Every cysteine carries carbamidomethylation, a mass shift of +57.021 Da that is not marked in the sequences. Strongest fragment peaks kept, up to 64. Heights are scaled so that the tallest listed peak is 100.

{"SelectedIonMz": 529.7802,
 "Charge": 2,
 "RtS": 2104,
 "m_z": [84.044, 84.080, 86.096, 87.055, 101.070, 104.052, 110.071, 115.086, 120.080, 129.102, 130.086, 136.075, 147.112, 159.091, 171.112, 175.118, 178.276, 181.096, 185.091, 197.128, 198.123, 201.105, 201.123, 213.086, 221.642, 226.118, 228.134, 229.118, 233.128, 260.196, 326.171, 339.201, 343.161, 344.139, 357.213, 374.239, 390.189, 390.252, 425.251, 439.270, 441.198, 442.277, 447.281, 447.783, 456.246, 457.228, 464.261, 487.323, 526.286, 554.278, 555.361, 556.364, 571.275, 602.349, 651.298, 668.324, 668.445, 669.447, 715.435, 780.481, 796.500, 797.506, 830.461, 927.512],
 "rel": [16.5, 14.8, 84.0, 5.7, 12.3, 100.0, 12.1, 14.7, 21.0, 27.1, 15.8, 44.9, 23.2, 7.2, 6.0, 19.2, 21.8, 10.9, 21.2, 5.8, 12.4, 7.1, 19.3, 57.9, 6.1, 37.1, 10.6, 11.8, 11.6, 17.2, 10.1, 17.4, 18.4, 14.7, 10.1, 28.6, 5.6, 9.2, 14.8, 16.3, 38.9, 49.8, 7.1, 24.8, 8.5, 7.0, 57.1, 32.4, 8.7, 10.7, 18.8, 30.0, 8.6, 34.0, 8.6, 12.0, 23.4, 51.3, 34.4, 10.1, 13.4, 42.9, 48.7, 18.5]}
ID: MPDIDLNLK
Estimated confidence: uncertain
Competing matches: MPDLDLNLK [uncertain]
The sequence fits with Ile and with Leu.
Annotated peaks (first sequence):
| m/z | ion |
|---|---|
| 147.112 | y1 |
| 260.196 | y2 |
| 374.239 | y3 |
| 487.323 | y4 |
| 602.349 | y5 |
| 715.435 | y6 |
| 830.461 | y7 |
| 927.512 | y8 |
| 464.261 | y8^2 |
| 129.102 | y1-H2O |
| 130.086 | y1-NH3 |
| 357.213 | y3-NH3 |
| 201.105 | a2 |
| 326.171 | internal-PDI |
| 343.161 | internal-DLN |
| 441.198 | internal-PDID |
| 456.246 | internal-IDLN |
| 457.228 | internal-DIDL |
| 554.278 | internal-PDIDL |
| 668.324 | internal-PDIDLN |
| 84.080 | immonium K-NH3 |
| 86.096 | immonium L/I |
| 87.055 | immonium N |
| 104.052 | immonium M |

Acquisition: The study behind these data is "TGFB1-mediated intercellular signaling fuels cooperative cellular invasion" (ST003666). Species sampled: Homo sapiens. Conditions of this sample: material: conditioned medium; strain: leader subpopulation. Digest: trypsin. Precursors were fragmented using HCD; instrument: Thermo Orbitrap Fusion Lumos Tribrid.